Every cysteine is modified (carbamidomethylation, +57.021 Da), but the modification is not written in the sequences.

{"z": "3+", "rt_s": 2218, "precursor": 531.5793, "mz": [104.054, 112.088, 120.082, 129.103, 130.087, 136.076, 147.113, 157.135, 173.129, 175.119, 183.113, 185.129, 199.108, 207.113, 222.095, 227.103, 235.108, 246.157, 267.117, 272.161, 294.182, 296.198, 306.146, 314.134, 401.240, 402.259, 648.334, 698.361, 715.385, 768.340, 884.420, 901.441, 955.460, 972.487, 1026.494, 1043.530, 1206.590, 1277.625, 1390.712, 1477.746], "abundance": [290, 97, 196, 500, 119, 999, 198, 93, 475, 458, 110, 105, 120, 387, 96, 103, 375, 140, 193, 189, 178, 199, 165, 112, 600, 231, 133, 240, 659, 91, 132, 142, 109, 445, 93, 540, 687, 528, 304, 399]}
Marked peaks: 147.113: y1 | 294.182: y2 | 768.340: y6 | 129.103: y1-18 | 130.087: y1-17 | 267.117: a2 | 104.054: imm M | 120.082: imm F | 136.076: imm Y
Possible sequences: {"MYDSVTKTEEDFK": "highly likely"}
Elemental formula: C69H105N15O26S
Backbone bonds with an ion: 3 of 12
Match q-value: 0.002
Precursor neutral mass: 1591.716 Da
Residues the ladder does not order: M1-K7, T8-D11
Likely interfering peptide: ISLAYAAGEPTDARR (3+), giving 175.119: y1 | 402.259: y3 | 715.385: y6 | 972.487: y9 | 1043.530: y10 | 1206.590: y11 | 1277.625: y12 | 1390.712: y13 | 1477.746: y14

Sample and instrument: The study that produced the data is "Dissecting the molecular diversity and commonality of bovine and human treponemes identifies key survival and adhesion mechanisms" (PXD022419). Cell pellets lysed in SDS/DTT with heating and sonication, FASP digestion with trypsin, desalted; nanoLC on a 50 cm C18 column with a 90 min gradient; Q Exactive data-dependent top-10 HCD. Sample conditions: material: cell pellet. Proteins were subjected to digestion with trypsin. The data come from Q Exactive.